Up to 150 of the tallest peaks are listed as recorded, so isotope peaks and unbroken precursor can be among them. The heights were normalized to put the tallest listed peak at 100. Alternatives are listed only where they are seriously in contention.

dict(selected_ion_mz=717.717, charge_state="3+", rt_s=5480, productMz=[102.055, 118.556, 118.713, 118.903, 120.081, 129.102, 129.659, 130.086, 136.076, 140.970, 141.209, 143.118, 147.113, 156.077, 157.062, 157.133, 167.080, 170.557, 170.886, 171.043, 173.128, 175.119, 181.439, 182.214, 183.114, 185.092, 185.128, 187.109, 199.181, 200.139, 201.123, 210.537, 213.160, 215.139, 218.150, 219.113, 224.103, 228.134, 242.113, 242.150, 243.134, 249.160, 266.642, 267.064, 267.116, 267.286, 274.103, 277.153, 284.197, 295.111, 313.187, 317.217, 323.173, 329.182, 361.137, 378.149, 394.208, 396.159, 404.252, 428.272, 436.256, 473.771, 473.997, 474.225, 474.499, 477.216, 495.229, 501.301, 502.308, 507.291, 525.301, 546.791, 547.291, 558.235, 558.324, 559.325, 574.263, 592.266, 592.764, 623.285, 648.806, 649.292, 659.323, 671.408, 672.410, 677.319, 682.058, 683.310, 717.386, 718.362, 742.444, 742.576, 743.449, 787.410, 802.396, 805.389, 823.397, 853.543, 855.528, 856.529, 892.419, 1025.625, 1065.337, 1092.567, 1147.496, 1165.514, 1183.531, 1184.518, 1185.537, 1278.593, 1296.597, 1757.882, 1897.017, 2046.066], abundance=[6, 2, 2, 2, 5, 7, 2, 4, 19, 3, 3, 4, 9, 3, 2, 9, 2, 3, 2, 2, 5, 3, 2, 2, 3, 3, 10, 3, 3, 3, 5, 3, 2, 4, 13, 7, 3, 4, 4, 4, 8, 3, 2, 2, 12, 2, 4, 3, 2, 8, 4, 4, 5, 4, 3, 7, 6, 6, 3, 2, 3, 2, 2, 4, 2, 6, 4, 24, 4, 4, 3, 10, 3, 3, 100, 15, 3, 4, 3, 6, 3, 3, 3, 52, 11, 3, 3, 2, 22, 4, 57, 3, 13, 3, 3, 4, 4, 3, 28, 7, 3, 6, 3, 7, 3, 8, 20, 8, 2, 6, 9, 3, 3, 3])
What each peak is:
102.055  imm E
129.102  y1-H2O
130.086  y1-NH3
136.076  imm Y
147.113  y1
157.133  internal LA-CO
167.080  internal PS-H2O
185.092  internal PS
185.128  internal LA
187.109  internal SV
200.139  y2-H2O
201.123  y2-NH3
218.150  y2
224.103  internal GPS-H2O
228.134  internal VQ
242.113  internal GPS
242.150  y5-H2O^2+
267.116  a2
274.103  internal SEG
284.197  internal GLL
295.111  b2
317.217  y3
329.182  internal TVQ
361.137  internal SSEG
378.149  b3-H2O
396.159  b3
404.252  y4
428.272  y9^2+
477.216  b4-H2O
495.229  b4
501.301  y5
502.308  y5 isotope
558.324  y6
559.325  y6 isotope
623.285  b5
671.408  y7
672.410  y7 isotope
742.444  y8
743.449  y8 isotope
805.389  b7-H2O
823.397  b7
855.528  y9
856.529  y9 isotope
892.419  b8-H2O
1025.625  y11
1165.514  b11-H2O
1183.531  b11
1278.593  b12-H2O
1296.597  b12
Best candidate: YMTVQSLSSEGLLALGPSVAK (99%)
Modifications: none; Chemical formula: C95H159N23O31S; Share of listed intensity explained: 70%; Backbone bonds with an ion: 16 of 20; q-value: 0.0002; Observed mass: 2150.129 Da; Residues whose order the peaks leave open: Y1-M2, S6-L7, S8-E10

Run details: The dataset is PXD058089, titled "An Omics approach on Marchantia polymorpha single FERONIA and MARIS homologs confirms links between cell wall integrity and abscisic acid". Derived from Marchantia polymorpha. The sample: run type: fraction series; material: thallus with rhizoids; pooled conditions: Tak-1, Tak-2, Mpfer-1, Mpmri-1; extract: strong cation exchange fractionation; fraction: SCX fraction 5. Digestion: trypsin. Mass spectrometer: Q Exactive Plus. Fragmentation method: HCD.